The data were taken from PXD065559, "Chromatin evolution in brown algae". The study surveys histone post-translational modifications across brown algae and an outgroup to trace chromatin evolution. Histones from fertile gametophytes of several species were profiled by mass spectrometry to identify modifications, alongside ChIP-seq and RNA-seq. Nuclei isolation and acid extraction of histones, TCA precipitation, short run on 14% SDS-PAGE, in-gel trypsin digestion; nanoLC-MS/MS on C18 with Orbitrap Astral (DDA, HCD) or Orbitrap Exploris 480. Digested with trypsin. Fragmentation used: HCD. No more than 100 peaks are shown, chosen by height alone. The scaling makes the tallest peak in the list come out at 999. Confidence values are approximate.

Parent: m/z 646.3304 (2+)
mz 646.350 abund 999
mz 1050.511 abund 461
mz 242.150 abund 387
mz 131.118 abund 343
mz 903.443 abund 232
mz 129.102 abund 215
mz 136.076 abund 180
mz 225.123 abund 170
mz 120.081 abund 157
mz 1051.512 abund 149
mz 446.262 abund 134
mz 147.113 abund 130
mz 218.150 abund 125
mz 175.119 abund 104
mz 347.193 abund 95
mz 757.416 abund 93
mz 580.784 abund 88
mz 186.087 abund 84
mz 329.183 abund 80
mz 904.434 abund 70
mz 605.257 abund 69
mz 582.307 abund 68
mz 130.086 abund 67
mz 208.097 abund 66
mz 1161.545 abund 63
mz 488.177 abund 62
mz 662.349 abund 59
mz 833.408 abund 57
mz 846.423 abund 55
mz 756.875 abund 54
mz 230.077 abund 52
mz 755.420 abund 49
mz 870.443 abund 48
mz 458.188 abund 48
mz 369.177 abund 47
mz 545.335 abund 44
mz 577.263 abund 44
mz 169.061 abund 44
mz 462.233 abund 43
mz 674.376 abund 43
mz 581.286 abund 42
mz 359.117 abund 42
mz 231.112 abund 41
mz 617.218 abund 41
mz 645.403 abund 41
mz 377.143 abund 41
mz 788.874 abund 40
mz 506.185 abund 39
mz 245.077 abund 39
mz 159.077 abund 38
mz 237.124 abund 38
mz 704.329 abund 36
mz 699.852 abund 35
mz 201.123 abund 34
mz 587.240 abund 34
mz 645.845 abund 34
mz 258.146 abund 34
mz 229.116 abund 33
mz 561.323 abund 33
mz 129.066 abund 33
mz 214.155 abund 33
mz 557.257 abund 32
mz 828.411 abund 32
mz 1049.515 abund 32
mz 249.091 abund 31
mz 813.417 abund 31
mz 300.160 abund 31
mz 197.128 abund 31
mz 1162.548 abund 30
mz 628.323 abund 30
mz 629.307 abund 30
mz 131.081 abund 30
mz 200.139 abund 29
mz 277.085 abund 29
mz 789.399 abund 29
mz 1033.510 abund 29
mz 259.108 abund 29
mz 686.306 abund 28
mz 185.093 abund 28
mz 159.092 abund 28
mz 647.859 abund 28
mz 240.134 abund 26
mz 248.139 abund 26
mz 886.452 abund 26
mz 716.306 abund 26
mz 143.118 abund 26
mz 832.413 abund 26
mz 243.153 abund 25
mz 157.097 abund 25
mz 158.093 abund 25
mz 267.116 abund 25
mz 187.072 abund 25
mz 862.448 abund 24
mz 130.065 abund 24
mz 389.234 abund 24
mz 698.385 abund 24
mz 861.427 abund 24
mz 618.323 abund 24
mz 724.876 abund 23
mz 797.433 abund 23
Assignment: IQFGGDEVVQ[Deamidated]AK
Probability: 99%
Chemical formula: C57H90N14O20 | Monoisotopic mass: 1290.6456 Da | Backbone bonds with an ion: 10 of 11 | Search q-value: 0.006 | Protein match: Malate dehydrogenase (malate dehydrogenase, A0A097IUL2) | Location: 242-253 | Order not fixed by the main ion series: I1-Q2
Interpreted peaks: 147.113 y1+, 218.150 y2+, 347.193 y3+, 446.262 y4+, 545.335 y5+, 674.376 y6+, 789.399 y7+, 846.423 y8+, 903.443 y9+, 1050.511 y10+, 242.150 b2+, 129.102 y1-H2O+, 130.086 y1-NH3+, 200.139 y2-H2O+, 201.123 y2-NH3+, 329.183 y3-H2O+, 828.411 y8-H2O+, 1161.545 y11-NH3+, 580.784 y11-H2O++, 225.123 b2-NH3+, 214.155 a2+, 230.077 GGD internal, 245.077 DE internal, 359.117 GGDE internal, 377.143 FGGD internal, 120.081 immonium F, 243.153 b2+ isotope, 581.286 y11-H2O++ isotope, 1051.512 y10+ isotope, 1162.548 y11-NH3+ isotope